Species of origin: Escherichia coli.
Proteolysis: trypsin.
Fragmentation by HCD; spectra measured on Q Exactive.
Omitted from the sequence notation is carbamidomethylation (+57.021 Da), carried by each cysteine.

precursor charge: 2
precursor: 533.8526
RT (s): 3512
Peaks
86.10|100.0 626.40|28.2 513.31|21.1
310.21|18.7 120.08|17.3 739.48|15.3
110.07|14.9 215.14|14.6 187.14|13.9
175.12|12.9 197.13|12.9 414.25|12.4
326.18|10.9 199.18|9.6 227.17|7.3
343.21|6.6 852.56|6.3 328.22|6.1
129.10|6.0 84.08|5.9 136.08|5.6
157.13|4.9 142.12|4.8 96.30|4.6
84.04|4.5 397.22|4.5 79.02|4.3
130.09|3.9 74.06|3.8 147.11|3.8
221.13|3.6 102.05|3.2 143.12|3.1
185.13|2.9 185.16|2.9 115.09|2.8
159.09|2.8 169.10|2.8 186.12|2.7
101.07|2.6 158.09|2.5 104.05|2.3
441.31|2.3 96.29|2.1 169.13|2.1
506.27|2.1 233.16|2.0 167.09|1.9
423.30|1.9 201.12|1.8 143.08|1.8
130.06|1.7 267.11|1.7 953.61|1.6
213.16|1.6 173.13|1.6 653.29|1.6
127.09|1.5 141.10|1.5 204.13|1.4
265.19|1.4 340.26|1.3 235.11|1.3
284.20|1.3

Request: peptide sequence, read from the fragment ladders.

Charge 2+ and m/z 533.8526 put the neutral mass of the precursor at 1065.691 Da.

y fragments, read from the C-terminus, starting with one water and one proton (19.018):
y1 175.12: +156.10 = R
y3 343.21: +168.09 = possibly A + P (order not shown)
y4 414.25: +71.04 = A
y5 513.31: +99.06 = V
y6 626.40: +113.09 = L/I
y7 739.48: +113.08 = L/I
y8 852.56: +113.08 = L/I
y9 953.61: +101.05 = T
Step from the last y ion to MH+: 113.09 = L/I

b ions in order from the N-terminus, measured from a proton (1.007):
b2 215.14: +214.13 = possibly L/I + T (order not shown)
b3 328.22: +113.08 = L/I
b4 441.31: +113.09 = L/I

Combined: LTLLLVA{168.09}R. These steps give only the mass of each gap. I and L are not distinguished.

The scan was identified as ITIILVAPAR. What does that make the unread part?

PA weighs 168.090, for the gap of 168.09.
Whole peptide: calculated 1065.691 Da, measured 1065.691.

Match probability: 99%
Assigned peaks: 86.10 is immonium L/I; 626.40 is y6; 513.31 is y5; 310.21 is b3-H2O; 739.48 is y7; 215.14 is b2; 187.14 is a2; 175.12 is y1; 197.13 is b2-H2O; 414.25 is y4; 326.18 is y3-NH3; 199.18 is internal II-CO; 227.17 is internal II; 343.21 is y3; 852.56 is y8; 328.22 is b3; 397.22 is y4-NH3; 74.06 is immonium T; 185.16 is internal LV-CO; 169.10 is internal AP; 158.09 is y1-NH3; 441.31 is b4; 423.30 is b4-H2O; 953.61 is y9; 213.16 is internal LV; 141.10 is internal AP-CO; 340.26 is internal IIL; 284.20 is internal LVA